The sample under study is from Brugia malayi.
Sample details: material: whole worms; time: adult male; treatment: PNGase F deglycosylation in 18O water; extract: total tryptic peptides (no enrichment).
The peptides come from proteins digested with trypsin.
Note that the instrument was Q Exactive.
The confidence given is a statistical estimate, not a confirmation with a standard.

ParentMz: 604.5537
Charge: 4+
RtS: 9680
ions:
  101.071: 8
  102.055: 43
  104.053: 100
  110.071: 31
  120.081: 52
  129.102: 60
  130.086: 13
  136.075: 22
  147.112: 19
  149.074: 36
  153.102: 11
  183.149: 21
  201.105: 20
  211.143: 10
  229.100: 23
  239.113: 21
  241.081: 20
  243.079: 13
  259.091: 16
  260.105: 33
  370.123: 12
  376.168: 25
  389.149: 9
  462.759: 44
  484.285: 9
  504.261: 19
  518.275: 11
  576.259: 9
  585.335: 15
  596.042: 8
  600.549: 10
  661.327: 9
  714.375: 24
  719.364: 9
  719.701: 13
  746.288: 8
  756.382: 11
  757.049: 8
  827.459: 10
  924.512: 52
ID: MQEEEVKPMFIEPLETHTVK (confidence 0.90)
Error: -0.2 ppm; Backbone bonds with an ion: 8 of 19; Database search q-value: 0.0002; Stretches of unproven order: M1-Q2, E4-E12, H17-V19
Peaks accounted for: y(1) 147.112, y(4) 484.285, y(5) 585.335, y(6) 714.375, y(7) 827.459, y(8) 924.512, y(8)++ 462.759, y(18)+++ 719.364, b(2) 260.105, b(3) 389.149, y(1)-H2O 129.102, y(1)-NH3 130.086, y(9)-H2O++ 518.275, b(2)-NH3 243.079, int. PL-CO 183.149, int. PM-CO 201.105, int. PL 211.143, int. PM 229.100, int. TH 239.113, int. EE-H2O 241.081, int. EE 259.091, int. PMF 376.168, int. KPMF 504.261, imm(Q) 101.071, imm(E) 102.055, imm(M) 104.053, imm(H) 110.071, imm(F) 120.081, y(18)+++ M+1 719.701